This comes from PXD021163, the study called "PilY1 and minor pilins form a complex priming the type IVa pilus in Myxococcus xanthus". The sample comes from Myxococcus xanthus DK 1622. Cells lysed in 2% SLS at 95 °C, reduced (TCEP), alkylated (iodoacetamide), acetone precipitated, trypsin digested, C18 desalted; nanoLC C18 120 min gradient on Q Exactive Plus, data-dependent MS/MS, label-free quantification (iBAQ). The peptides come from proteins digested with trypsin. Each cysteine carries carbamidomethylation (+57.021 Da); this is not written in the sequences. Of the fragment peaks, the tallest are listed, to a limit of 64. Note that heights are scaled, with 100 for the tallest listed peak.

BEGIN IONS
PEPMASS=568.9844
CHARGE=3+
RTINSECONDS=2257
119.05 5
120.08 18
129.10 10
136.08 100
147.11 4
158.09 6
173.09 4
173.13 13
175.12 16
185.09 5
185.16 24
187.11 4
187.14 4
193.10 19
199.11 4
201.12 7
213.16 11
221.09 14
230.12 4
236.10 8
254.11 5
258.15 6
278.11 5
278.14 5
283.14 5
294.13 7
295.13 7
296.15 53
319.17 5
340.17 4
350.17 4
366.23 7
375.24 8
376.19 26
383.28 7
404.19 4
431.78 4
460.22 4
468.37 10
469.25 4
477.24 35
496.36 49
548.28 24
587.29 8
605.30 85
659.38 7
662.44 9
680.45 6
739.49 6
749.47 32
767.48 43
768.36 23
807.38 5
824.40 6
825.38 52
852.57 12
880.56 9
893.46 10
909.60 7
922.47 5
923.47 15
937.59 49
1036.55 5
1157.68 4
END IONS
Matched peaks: 175.12: y(1) +R, 319.17: y(3) +SG, 376.19: y(4) +G, 477.24: y(5) +T, 548.28: y(6) +A, 605.30: y(7) +G, 768.36: y(8) +Y, 825.38: y(9) +G, 383.28: b(3) +RLI, 496.36: b(4) +I, 680.45: b(6) +PS, 767.48: b(7) +S, 880.56: b(8) +L, 937.59: b(9) +G, 158.09: y(1)-17, 460.22: y(5)-17, 587.29: y(7)-18, 807.38: y(9)-18, 404.19: y(9)-18^2, 662.44: b(6)-18, 749.47: b(7)-18, 375.24: b(7)-18^2, 431.78: b(8)-18^2, 468.37: a(4), 852.57: a(8), 173.09: internal-AT, 173.13: internal-SL-28, 185.09: internal-PS, 193.10: internal-GY-28, 201.12: internal-SL, 221.09: internal-GY, 230.12: internal-GAT, 258.15: internal-SLG, 278.11: internal-GYG, 136.08: Y immonium
Match: RLIIPSSLGYGATGSGR (very high, 99%)
Calculated monoisotopic mass: 1703.9319 Da
Mass error: -0.3 ppm
Bond coverage: 12 of 16
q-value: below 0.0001
Observed mass: 1703.931 Da
Order taken from the database: R1-I3, P5-S6, S15-G16